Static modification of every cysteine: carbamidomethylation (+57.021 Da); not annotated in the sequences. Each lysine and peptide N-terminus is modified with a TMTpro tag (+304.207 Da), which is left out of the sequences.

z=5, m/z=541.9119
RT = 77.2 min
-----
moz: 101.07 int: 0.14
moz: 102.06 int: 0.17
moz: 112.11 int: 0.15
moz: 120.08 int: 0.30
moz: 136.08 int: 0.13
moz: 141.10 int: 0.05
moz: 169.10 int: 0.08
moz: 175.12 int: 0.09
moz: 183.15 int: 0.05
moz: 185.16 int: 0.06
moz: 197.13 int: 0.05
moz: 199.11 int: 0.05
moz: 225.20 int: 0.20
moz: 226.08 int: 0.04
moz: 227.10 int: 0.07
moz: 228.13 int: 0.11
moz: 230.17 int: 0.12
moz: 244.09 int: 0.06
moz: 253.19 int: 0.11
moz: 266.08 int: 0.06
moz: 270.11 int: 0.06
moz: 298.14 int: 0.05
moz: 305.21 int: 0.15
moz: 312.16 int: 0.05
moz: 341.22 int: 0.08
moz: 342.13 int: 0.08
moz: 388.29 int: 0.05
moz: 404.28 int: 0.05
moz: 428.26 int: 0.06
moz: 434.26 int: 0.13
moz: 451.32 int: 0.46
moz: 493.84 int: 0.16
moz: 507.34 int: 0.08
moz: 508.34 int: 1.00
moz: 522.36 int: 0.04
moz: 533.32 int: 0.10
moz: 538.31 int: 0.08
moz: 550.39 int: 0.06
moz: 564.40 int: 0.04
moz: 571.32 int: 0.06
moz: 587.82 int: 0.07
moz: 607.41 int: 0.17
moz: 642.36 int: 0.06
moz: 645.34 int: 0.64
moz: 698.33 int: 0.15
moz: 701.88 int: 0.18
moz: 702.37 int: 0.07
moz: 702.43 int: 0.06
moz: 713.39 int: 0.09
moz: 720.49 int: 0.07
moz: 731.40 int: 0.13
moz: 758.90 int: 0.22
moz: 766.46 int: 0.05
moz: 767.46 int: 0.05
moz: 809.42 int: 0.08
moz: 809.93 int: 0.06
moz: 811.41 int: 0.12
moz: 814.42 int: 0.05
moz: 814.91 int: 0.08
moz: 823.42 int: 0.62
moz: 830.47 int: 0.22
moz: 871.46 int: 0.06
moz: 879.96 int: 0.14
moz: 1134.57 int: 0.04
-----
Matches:
1) EVLQREDDLNEIVQLVGK (99%)
Modifications: only the fixed ones | Elemental formula: C106[13C]14H203N27[15N]4O38 | Error: -0.9 ppm | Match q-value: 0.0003 | Measured neutral mass: 2704.523 Da | Order not shown by the fragments: L3-D7, V13-Q14
Marked peaks: immonium Q (101.07), immonium E (102.06), int(NE-H2O) (226.08), int(LN) (228.13), int(NE) (244.09), whole tag (305.21), int(VLQ) (341.22), b1+ (434.26), y1+ (451.32), y2+ (508.34), b2+ (533.32), p-H2O^5 (538.31), b7++ (587.82), y3+ (607.41), b8++ (645.34), b9++ (701.88), y4+ (720.49), b10++ (758.90), y11++ (766.46), b11-H2O++ (814.42), b11-NH3++ (814.91), b11++ (823.42), b12++ (879.96)

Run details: Species: Arabidopsis thaliana. Experimental condition: material: seedlings; medium: MS solid medium. Proteins were proteolysed with trypsin. Acquisition: HCD on Q Exactive HF.